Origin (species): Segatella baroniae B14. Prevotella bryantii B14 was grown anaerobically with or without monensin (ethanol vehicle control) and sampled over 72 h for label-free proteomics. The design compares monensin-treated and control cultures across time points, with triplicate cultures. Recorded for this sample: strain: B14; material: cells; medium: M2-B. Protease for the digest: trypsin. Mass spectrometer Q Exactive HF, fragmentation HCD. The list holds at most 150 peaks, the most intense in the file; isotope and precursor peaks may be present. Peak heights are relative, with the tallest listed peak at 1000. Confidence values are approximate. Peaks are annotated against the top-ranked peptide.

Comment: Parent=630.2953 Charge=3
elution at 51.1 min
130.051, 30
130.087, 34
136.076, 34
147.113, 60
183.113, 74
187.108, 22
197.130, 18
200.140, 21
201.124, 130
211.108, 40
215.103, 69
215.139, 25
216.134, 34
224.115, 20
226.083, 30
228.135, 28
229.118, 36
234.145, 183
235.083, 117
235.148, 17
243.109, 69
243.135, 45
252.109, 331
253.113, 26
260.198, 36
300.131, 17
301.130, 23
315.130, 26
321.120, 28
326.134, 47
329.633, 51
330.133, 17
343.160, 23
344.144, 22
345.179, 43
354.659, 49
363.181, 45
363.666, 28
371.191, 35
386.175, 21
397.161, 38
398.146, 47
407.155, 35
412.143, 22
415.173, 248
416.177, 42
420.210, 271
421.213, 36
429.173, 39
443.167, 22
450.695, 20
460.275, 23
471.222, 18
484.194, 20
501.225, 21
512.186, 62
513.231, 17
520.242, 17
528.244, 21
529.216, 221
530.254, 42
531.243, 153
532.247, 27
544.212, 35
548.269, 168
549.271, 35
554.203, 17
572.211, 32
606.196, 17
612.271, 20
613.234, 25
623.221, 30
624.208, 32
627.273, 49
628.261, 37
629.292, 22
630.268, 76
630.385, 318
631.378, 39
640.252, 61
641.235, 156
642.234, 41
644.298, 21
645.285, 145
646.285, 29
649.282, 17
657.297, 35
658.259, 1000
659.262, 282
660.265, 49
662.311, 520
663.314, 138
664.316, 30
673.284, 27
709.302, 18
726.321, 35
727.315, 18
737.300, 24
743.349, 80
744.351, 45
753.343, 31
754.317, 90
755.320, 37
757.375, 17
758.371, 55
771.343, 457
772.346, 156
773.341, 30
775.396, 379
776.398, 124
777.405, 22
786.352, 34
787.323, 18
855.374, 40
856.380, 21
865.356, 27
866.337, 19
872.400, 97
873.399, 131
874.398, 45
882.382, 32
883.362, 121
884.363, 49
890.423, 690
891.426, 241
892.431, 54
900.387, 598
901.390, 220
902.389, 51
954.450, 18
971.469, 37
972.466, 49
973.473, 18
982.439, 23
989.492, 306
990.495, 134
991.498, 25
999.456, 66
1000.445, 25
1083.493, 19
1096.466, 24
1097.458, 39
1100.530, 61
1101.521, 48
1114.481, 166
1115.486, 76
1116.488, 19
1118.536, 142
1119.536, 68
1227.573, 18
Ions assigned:
147.113: y1 +K
234.145: y2 +S
420.210: y4 +GE
548.269: y5 +Q
662.311: y6 +N
775.396: y7 +L
890.423: y8 +D
989.492: y9 +V
1118.536: y10 +E
252.109: b2 +NH
415.173: b3 +Y
529.216: b4 +N
658.259: b5 +E
329.633: b5 2+
771.343: b6 +L
386.175: b6 2+
900.387: b7 +E
450.695: b7 2+
999.456: b8 +V
1114.481: b9 +D
1227.573: b10 +L
130.087: y1-NH3
216.134: y2-H2O
345.179: y3-H2O
530.254: y5-H2O
531.243: y5-NH3
644.298: y6-H2O
645.285: y6-NH3
758.371: y7-NH3
873.399: y8-NH3
972.466: y9-NH3
1100.530: y10-H2O
235.083: b2-NH3
397.161: b3-H2O
398.146: b3-NH3
512.186: b4-NH3
640.252: b5-H2O
641.235: b5-NH3
321.120: b5-NH3 2+
754.317: b6-NH3
882.382: b7-H2O
883.362: b7-NH3
1096.466: b9-H2O
1097.458: b9-NH3
224.115: a2
501.225: a4
630.268: a5
743.349: a6
187.108: internal VD-CO
200.140: internal LN-CO
201.124: internal EV-CO
211.108: internal EV-H2O
215.103: internal VD
215.139: internal EL-CO
228.135: internal LN
229.118: internal EV
243.109: internal NQ
243.135: internal EL
300.131: internal NQG
301.130: internal HY
315.130: internal QGE
326.134: internal EVD-H2O
343.160: internal DLN
344.144: internal EVD
407.155: internal YNE
429.173: internal NQGE
471.222: internal DLNQ
520.242: internal YNEL
544.212: internal HYNE
136.076: immonium Y
235.148: y2 isotope
253.113: b2 isotope
330.133: b5 2+ isotope
416.177: b3 isotope
421.213: y4 isotope
532.247: y5-NH3 isotope
549.271: y5 isotope
642.234: b5-NH3 isotope
646.285: y6-NH3 isotope
659.262: b5 isotope
660.265: b5 2nd isotope
663.314: y6 isotope
664.316: y6 2nd isotope
744.351: a6 isotope
755.320: b6-NH3 isotope
772.346: b6 isotope
776.398: y7 isotope
777.405: y7 2nd isotope
874.398: y8-NH3 isotope
884.363: b7-NH3 isotope
891.426: y8 isotope
892.431: y8 2nd isotope
901.390: b7 isotope
902.389: b7 2nd isotope
973.473: y9-NH3 isotope
990.495: y9 isotope
991.498: y9 2nd isotope
1115.486: b9 isotope
1116.488: b9 2nd isotope
1119.536: y10 isotope
Proposed peptide: NHYNELEVDLNQGESK, confident
Modified residues: none
Chemical formula: C79H121N23O31
Cleavages seen: 13 of 15
Precursor neutral mass: 1887.864 Da
Stretches of unproven order: N1-H2, G13-E14